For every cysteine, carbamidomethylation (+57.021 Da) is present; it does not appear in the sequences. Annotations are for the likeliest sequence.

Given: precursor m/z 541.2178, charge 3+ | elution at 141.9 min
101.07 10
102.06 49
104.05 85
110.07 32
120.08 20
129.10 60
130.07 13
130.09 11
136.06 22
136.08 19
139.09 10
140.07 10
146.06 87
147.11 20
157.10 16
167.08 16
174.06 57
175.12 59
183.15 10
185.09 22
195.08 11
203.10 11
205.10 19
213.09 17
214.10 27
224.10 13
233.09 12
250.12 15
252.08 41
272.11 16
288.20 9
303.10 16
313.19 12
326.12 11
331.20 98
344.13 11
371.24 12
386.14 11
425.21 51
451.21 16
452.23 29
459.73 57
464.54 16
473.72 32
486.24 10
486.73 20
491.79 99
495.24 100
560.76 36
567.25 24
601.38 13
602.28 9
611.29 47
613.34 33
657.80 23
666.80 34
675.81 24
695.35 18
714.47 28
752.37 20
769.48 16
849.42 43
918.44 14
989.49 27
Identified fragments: {"y1 +R": 175.12, "y3 +NY": 452.23, "y4 +D": 567.25, "y5 +K": 695.35, "y6 +G": 752.37, "y7 +P": 849.42, "y7++": 425.21, "b1 +(ac)-M": 174.06, "b2 +E": 303.10, "y8-H3PO4": 918.44, "y8-H3PO4++": 459.73, "y9-H3PO4": 989.49, "y9-H3PO4++": 495.24, "y10-H3PO4++": 560.76, "y11-H3PO4++": 611.29, "y12-H3PO4++": 675.81, "b3-H2O": 386.14, "a1": 146.06, "int(TM-CO)": 205.10, "int(TM)": 233.09, "immonium E": 102.06, "immonium M": 104.05, "immonium Y": 136.08}
Matches: {"(ac)-METMAS(ph)PGKDNYR": "almost certain"}
Modified residues: acetylation on the N-terminus and phosphorylation on S6
Formula: C63H101N18O26PS2
Theoretical neutral mass: 1620.6313 Da
Precursor error: +0.1 ppm
Source protein: Importin subunit alpha-7 (KPNA6, O60684)
Residues: 1-13
Taxon: Homo sapiens

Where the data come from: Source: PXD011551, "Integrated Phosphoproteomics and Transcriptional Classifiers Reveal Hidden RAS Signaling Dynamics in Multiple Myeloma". Sample organism: Homo sapiens. Digested with trypsin. Recorded with HCD fragmentation (instrument: Q Exactive Plus).